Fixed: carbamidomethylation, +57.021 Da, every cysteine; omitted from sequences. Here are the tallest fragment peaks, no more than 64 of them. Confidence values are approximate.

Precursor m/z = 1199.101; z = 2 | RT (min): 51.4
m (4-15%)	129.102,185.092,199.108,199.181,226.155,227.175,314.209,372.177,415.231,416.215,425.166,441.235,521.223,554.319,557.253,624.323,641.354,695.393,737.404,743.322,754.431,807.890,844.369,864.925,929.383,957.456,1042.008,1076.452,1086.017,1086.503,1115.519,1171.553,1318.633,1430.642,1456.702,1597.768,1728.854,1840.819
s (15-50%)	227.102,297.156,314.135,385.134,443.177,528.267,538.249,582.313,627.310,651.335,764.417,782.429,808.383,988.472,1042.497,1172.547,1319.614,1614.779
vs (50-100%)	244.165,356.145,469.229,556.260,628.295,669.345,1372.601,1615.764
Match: LISPEELPAQFGGTLTDPDGN(deam)PK
Estimated confidence: high, 99%
Chemical formula: C106H165N25O38
Calculated monoisotopic mass: 2396.1747 Da
Bond coverage: 13 of 22
Source protein: SEC14-like protein 3 (SEC14L3, Q9UDX4)
Organism: Homo sapiens
Precursor neutral mass: 2396.187 Da
Residues whose order the peaks leave open: P4-E6, P8-Q10, G13-T14, P18-D19, G20-N21, P22-K23
Ion assignments: y(1)-H2O (129.102), internal-SP (185.092), internal-PE-CO (199.108), a(2) (199.181), y(2)-H2O (226.155), internal-PE (227.102), b(2) (227.175), y(2) (244.165), internal-PAQ (297.156), internal-SPE (314.135), b(3) (314.209), internal-PEE (356.145), internal-EEL (372.177), internal-DPDG (385.134), y(4) (416.215), internal-SPEE (443.177), internal-PEEL (469.229), y(6) (628.295), a(6) (641.354), b(6)-H2O (651.335), b(6) (669.345), y(7) (743.322), a(7) (754.431), b(7)-H2O (764.417), b(7) (782.429), y(16)^2+ (808.383), y(8) (844.369), y(17)^2+ (864.925), y(9) (957.456), y(20)^2+ (1042.497), y(21)^2+ (1086.017), y(11) (1115.519), y(12) (1172.547), y(13) (1319.614), y(14)-NH3 (1430.642), y(16)-H2O (1597.768), y(16) (1615.764), y(17) (1728.854)

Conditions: Source species: Homo sapiens. Proteolysis was carried out with trypsin. The spectra were recorded with HCD fragmentation.